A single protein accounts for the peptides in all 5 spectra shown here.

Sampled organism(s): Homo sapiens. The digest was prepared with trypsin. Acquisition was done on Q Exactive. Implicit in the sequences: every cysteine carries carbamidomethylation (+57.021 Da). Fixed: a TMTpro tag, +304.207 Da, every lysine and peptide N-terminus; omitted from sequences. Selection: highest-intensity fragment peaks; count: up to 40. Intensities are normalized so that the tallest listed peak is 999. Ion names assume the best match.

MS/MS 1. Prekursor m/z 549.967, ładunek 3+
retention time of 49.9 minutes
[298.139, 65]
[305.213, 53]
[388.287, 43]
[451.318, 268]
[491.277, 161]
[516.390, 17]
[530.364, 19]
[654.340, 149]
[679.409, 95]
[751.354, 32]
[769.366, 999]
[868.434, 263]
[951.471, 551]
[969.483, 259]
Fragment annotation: y1 +K = 451.32, y3 +MP = 679.41, b2 +GE = 491.28, b3 +Y = 654.34, b4 +D = 769.37, b5 +V = 868.43, b6 +T = 969.48, y2-H2O = 530.36, b4-H2O = 751.35, b6-H2O = 951.47, cleaved tag = 305.21
What it could be:
1. GEYDVTMPK (prob. 0.99)

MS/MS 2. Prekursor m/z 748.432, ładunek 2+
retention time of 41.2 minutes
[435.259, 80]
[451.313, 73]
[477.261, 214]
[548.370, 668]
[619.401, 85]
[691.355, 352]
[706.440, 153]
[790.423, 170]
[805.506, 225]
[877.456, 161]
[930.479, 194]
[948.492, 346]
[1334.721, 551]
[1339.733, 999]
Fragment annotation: y1 +K = 451.31, y2 +P = 548.37, y3 +A = 619.40, y4 +S = 706.44, y5 +V = 805.51, b2 +GD = 477.26, b4 +VD = 691.36, b5 +V = 790.42, b6 +S = 877.46, b7 +A = 948.49, b7-H2O = 930.48
What it could be:
1. GDVDVSAPK (prob. 0.99)

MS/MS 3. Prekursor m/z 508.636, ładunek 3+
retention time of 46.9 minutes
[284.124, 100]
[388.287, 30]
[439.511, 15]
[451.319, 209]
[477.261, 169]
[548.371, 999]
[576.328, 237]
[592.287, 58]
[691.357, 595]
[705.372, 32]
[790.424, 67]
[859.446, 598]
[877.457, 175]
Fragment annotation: y1 +K = 451.32, y2 +P = 548.37, b2 +GD = 477.26, b3 +V = 576.33, b4 +D = 691.36, b5 +V = 790.42, b6 +S = 877.46, b6-H2O = 859.45
What it could be:
1. GDVDVSVPK (prob. 0.99)

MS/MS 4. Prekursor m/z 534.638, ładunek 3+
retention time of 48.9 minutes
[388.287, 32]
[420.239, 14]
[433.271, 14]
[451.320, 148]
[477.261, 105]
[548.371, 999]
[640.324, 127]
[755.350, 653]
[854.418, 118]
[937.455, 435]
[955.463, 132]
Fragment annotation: y1 +K = 451.32, y2 +P = 548.37, b2 +GD = 477.26, b3 +Y = 640.32, b4 +D = 755.35, b5 +V = 854.42, b6 +T = 955.46, b6-H2O = 937.46
What it could be:
1. GDYDVTVPK (prob. 0.99)

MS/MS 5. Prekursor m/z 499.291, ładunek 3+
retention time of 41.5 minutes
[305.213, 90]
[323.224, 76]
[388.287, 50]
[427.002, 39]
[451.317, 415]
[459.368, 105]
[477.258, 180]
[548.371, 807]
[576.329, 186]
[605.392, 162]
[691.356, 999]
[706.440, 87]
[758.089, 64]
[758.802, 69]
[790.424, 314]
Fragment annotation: y1 +K = 451.32, y2 +P = 548.37, y3 +G = 605.39, y4 +T = 706.44, b2 +GD = 477.26, b3 +V = 576.33, b4 +D = 691.36, b5 +V = 790.42, cleaved tag = 305.21
What it could be:
1. GDVDVTGPK (prob. 0.95)

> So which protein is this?
Neuroblast differentiation-associated protein AHNAK (AHNAK, Q09666).